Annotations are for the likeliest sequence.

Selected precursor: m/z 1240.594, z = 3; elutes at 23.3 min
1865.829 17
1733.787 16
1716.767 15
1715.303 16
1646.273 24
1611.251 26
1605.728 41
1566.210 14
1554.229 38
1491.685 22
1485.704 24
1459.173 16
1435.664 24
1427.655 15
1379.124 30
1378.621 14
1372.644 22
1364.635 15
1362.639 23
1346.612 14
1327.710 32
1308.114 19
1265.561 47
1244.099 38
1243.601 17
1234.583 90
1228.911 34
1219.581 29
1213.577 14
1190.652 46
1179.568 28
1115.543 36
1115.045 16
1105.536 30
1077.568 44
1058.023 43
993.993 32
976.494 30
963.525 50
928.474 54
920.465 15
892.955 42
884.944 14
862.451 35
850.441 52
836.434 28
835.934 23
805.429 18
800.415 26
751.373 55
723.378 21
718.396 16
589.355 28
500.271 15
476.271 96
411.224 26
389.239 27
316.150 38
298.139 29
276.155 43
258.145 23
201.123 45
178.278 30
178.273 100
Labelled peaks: 476.271 y4 | 1234.583 y11 | 751.373 b7 | 928.474 b18++ | 850.441 b8 | 963.525 b9 | 1265.561 y23++ | 1190.652 b11 | 201.123 a2 | 1077.568 b10 | 276.155 y2 | 1058.023 b20++ | 892.955 b17++ | 1605.728 y14 | 316.150 b3 | 1244.099 b23++ iso1 | 1115.543 b21++ iso1 | 862.451 y8 | 1327.710 b12 | 993.993 b19++ | 1379.124 y25++ | 1105.536 y10 | 976.494 y9 | 298.139 b3-H2O | 589.355 y5 | 1179.568 b22++ | 836.434 b16++ iso1 | 389.239 y3 | 800.415 b15++ | 411.224 b4-H2O | 1646.273 y30++ | 1435.664 y26++ | 1362.639 y12 | 258.145 y2-H2O | 835.934 b16++ | 1372.644 b25++ | 1491.685 y13 | 723.378 a7 | 1308.114 b24++ | 805.429 y7 | 1243.601 b23++ | 1115.045 b21++ | 1733.787 y15 | 718.396 y6 | 1716.767 y15-NH3 | 500.271 b5 | 1566.210 b29++
Proposed peptides: {"DISIANHVINIHTGNANAMQNQ(+0.98)QEENGSEISIEK": "80%", "DISIANHVINIHTGNANAMQN(+0.98)QQEENGSEISIEK": "15%"}
Too few site-determining ions to place the modification firmly.
Precursor neutral mass: 3718.760 Da

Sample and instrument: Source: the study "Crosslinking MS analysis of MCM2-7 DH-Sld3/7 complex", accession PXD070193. Biological source: Saccharomyces cerevisiae. Experimental condition: run type: fraction series; material: purified MCM2-7 double hexamer-Sld3/Sld7 protein complex; treatment: BS3 crosslinking; dose: 5 mM BS3; extract: tryptic peptides, size exclusion enriched crosslinked peptides; fraction: SEC fraction 6. The protease used was trypsin. Which instrument? Orbitrap Fusion Lumos.